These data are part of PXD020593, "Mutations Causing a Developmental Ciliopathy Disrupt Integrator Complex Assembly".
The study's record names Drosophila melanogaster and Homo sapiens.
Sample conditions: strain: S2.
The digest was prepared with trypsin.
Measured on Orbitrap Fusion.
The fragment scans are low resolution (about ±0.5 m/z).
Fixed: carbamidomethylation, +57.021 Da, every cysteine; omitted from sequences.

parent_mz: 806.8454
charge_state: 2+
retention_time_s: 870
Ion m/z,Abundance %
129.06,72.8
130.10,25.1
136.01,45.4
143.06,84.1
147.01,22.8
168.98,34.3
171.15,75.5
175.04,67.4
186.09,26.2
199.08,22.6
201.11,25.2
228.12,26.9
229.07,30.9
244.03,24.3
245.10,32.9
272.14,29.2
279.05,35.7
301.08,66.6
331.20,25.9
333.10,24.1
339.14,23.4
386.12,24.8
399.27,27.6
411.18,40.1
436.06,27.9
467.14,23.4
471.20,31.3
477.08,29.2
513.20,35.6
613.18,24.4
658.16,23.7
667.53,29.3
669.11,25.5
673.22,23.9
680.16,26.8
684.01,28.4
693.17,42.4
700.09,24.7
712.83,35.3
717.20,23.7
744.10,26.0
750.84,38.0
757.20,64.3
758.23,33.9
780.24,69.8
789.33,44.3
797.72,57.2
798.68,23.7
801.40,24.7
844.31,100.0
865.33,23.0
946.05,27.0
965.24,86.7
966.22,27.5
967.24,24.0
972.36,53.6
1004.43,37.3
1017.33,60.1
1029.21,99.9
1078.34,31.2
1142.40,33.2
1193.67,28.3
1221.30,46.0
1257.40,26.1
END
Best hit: AVGQDLGQSGSCMM[Oxidation]R
Confidence: uncertain, 50%
Next best: AVGQDLGQSGSCM[Oxidation]MR - uncertain, 45%
Protein: Viking, isoform A (vkg, Q9VMV5)
Neutral mass: 1611.676 Da
Peak annotations for the first candidate:
175.04	y1
613.18	y4
700.09	y5
757.20	y6
844.31	y7
972.36	y8
1029.21	y9
1142.40	y10
1257.40	y11
693.17	y12 2+
171.15	b2
228.12	b3
471.20	b5
436.06	y3-NH3
339.14	b4-NH3
143.06	a2
797.72	p-H2O 2+
758.23	y6 13C